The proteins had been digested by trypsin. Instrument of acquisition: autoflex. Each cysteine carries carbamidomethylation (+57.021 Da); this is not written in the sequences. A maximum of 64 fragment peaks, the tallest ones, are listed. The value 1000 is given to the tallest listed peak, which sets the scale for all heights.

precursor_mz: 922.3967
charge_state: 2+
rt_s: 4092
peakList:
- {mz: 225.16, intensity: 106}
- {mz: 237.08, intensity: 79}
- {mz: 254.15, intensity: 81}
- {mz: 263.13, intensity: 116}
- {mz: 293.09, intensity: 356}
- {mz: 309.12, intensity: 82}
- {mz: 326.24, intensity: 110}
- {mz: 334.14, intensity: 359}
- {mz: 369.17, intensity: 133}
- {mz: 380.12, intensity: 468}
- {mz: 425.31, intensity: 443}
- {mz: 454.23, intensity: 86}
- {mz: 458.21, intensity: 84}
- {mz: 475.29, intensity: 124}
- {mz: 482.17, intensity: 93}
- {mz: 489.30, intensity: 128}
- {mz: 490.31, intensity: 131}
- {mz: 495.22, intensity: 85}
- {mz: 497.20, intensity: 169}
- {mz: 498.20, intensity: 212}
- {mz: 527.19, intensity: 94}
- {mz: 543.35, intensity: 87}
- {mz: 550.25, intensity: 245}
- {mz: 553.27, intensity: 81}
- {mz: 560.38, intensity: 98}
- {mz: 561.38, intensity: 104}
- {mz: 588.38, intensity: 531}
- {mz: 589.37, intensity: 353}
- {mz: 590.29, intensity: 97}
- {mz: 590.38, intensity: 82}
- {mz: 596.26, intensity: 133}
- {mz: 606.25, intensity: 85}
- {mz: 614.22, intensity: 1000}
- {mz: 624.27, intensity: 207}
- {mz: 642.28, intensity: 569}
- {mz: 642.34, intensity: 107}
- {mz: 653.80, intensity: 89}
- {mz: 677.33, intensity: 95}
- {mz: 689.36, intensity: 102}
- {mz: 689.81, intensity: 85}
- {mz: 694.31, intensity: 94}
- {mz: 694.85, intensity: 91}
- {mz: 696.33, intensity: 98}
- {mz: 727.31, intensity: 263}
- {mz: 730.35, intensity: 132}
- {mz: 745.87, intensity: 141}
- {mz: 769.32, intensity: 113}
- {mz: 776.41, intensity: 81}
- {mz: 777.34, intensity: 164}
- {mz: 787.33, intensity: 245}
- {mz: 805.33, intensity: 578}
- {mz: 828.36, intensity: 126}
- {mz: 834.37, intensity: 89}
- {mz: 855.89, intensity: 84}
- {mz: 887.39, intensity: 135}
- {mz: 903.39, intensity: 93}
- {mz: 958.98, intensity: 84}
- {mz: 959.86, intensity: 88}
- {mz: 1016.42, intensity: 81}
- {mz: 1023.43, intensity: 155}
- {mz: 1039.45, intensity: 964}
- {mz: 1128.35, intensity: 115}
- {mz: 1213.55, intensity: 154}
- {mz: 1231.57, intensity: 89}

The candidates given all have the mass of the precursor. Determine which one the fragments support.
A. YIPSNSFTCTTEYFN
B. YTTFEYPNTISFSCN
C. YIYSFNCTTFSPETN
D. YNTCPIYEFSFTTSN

B = YTTFEYPNTISFSCN. Matched b and y fragment ions: 0 for A, 10 for B, 1 for C and 0 for D.

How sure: 99%
Peaks accounted for: 293.09 -> y2; 380.12 -> y3; 482.17 -> int. SFSC; 495.22 -> b4-H2O; 527.19 -> y4; 614.22 -> y5; 624.27 -> b5-H2O; 642.28 -> b5; 727.31 -> y6; 777.34 -> a6; 787.33 -> b6-H2O; 805.33 -> b6; 828.36 -> y7; 1016.42 -> b8; 1039.45 -> y9; 1213.55 -> b10-NH3